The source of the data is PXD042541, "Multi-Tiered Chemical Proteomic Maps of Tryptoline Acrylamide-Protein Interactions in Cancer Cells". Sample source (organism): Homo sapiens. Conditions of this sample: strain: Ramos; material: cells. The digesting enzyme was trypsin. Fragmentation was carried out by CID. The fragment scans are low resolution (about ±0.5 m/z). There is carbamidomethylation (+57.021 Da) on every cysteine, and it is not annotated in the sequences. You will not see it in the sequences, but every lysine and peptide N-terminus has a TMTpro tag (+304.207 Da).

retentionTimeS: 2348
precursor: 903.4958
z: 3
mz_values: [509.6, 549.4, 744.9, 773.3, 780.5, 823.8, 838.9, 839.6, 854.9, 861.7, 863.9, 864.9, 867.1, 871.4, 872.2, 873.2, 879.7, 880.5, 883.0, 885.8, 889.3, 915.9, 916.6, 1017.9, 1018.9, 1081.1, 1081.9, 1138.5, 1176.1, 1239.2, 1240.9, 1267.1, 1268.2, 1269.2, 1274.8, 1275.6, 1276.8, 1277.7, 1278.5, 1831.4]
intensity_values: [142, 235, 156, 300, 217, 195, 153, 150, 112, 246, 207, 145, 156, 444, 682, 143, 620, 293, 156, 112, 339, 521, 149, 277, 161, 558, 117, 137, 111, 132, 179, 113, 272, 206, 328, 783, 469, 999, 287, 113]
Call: EDSGSVPSTGPSQGTPISLKR
How sure: 0.99
Mods: only the fixed ones
Molecular formula: C103[13C]14H196N28[15N]4O40
Precursor mass error: +0.7 ppm
Bonds covered: 11 of 20
Source protein: Chromatin assembly factor 1 subunit A (CHAF1A, Q13111)
Explained peaks: {"509.6": "y6 2+", "549.4": "b2", "744.9": "y11 2+", "773.3": "y12 2+", "780.5": "b5", "823.8": "y13 2+", "861.7": "b6-H2O", "867.1": "y14 2+", "879.7": "b6", "880.5": "b6 isotope", "915.9": "y15 2+", "1017.9": "y6", "1018.9": "y6 isotope", "1138.5": "y20 2+", "1176.1": "y8", "1268.2": "b20 2+"}